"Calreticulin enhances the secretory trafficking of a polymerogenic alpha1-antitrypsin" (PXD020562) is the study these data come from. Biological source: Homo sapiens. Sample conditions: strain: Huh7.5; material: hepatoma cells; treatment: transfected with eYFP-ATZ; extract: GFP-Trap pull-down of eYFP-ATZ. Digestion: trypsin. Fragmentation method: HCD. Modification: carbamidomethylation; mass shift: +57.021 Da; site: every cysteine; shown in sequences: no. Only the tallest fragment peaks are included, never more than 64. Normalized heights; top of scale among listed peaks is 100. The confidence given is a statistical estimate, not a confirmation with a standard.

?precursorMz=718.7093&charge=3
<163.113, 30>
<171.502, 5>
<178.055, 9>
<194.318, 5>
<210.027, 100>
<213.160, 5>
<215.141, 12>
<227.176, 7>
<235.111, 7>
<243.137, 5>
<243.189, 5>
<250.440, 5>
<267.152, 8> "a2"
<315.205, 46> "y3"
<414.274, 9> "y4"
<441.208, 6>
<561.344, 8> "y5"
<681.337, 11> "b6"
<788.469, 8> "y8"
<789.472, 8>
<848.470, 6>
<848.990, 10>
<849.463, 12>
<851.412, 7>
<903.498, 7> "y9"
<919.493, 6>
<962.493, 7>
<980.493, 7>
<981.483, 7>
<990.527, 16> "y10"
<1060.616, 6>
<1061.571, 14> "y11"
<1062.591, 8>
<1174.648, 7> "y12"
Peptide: FFSEAVIEGLASDGGLFVPAK, very likely
Modifications: none; Chemical formula: C101H152N22O30; Mass error: +0.7 ppm; Intensity explained: 32%; Backbone bonds with an ion: 9 of 20; From protein: Threonine synthase-like 1 (THNSL1, Q8IYQ7); Species: Homo sapiens